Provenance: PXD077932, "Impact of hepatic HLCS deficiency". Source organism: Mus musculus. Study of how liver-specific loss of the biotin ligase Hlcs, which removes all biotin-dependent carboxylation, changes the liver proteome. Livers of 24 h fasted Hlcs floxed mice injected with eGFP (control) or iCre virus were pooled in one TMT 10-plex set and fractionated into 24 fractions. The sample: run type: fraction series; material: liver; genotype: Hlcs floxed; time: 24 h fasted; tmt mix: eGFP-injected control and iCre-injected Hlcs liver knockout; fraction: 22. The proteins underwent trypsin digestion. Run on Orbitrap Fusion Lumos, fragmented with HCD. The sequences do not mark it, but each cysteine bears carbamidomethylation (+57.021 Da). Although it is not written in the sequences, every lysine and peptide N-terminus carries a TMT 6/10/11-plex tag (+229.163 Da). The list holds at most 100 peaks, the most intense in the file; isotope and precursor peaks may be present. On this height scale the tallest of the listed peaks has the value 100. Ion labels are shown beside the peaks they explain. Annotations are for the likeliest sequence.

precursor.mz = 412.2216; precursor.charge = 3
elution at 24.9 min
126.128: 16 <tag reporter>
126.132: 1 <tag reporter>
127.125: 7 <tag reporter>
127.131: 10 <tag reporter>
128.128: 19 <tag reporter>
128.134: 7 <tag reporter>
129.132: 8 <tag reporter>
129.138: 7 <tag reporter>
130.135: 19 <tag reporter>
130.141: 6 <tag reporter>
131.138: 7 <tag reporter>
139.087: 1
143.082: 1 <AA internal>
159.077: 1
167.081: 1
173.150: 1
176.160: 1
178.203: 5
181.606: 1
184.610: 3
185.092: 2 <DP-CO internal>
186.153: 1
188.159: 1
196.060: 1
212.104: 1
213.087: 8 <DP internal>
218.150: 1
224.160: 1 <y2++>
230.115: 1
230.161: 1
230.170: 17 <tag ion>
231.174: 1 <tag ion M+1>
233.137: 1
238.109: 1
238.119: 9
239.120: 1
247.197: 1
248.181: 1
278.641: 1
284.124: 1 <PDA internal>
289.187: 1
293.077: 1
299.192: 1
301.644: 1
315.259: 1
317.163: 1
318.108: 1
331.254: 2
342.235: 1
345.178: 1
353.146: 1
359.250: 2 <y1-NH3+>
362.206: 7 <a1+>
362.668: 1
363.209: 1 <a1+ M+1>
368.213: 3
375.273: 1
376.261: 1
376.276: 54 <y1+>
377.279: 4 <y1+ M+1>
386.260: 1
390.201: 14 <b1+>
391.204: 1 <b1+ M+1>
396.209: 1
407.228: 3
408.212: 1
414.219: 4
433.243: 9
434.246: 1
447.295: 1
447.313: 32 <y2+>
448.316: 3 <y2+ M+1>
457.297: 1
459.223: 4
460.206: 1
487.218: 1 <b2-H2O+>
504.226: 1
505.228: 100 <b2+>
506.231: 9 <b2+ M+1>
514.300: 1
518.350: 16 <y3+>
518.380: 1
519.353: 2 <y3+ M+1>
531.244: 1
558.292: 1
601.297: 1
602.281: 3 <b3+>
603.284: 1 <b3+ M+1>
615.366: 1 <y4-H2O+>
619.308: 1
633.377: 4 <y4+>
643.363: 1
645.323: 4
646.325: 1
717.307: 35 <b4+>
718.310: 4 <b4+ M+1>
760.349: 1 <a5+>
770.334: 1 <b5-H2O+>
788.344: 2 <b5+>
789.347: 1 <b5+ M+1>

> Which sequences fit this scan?
CDPDAAK
Est. probability: 99%
Not ruled out: none in contention

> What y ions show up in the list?
y1, y2, y3 and y4.

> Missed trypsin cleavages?
It has none.

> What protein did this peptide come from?
Inorganic pyrophosphatase (Ppa1, Q9D819), residues 254 to 260.